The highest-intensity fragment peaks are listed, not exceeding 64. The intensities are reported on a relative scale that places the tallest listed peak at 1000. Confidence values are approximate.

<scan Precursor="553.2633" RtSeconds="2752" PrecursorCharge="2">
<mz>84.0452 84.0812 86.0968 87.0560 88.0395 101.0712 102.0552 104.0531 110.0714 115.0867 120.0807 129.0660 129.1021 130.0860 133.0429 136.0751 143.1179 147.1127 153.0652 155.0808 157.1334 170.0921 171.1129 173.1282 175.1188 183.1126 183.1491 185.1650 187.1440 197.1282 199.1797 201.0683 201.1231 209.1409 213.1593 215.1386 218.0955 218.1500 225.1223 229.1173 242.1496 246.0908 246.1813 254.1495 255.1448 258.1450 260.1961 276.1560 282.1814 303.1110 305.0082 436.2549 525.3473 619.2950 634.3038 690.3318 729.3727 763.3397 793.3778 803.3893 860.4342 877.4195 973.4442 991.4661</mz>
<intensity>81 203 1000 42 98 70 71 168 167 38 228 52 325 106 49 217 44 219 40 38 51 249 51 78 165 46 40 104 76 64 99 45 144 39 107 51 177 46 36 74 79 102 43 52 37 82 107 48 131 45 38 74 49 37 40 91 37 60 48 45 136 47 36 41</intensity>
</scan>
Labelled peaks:
  147.1127 y1
  260.1961 y2
  619.2950 y5
  690.3318 y6
  860.4342 y8
  991.4661 y9
  246.0908 b2
  303.1110 b3
  129.1021 y1-H2O
  130.0860 y1-NH3
  87.0560 a1
  218.0955 a2
  242.1496 internal-GLA
  84.0452 imm E-H2O
  84.0812 imm K-NH3
  86.0968 imm L/I
  88.0395 imm D
  102.0552 imm E
  104.0531 imm M
Call: NMGLADEDIK
Reliability: 99%
Molecular formula: C45H76N12O18S
Monoisotopic mass: 1104.5121 Da
Error: -0.1 ppm
Bonds covered: 7 of 9
Observed mass: 1104.512 Da
Peptide ends: one end was not made by the enzyme
Order taken from the database: D6-D8

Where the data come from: The protease used was trypsin. The mass spectrometer used was Q Exactive HF-X, with HCD as the fragmentation method.